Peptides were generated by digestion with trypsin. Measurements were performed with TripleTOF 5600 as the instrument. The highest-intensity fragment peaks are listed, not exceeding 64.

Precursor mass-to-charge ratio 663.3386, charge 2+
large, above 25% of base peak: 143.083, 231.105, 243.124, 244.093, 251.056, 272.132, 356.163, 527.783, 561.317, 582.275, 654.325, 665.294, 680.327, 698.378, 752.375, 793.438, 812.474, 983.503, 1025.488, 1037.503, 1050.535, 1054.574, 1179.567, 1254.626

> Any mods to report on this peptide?
No reportable modification.

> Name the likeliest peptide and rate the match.
AAEAGDLHTALEK [99%]

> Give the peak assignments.
143.083,b2+
244.093,int(AGD)
527.783,y10++
561.317,y5+
654.325,prec-H2O++
698.378,y6+
983.503,y9+
1050.535,b11+
1179.567,b12+
1254.626,y12+